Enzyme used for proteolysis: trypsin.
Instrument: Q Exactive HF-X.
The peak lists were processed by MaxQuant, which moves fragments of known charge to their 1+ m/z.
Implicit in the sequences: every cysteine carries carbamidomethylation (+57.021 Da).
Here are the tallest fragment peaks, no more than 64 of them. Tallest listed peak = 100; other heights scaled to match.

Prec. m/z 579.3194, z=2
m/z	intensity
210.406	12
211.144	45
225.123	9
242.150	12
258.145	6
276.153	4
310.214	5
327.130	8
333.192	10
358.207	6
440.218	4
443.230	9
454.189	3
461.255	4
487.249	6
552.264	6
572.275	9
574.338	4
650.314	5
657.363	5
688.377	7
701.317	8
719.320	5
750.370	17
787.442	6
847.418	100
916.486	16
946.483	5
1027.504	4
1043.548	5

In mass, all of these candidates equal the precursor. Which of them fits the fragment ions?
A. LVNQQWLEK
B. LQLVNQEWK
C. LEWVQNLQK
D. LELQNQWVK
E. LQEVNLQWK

LQEVNLQWK, labeled E. Series b and y, matched ions: 1 for A, 3 for B, 0 for C, 0 for D and 7 for E.

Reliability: high, 99%
Interpreted peaks:
mz,ion
225.12,b_2-NH3
242.15,b_2
333.19,y_2
461.26,y_3
574.34,y_4
688.38,y_5
787.44,y_6
916.49,y_7
1027.50,y_8-NH3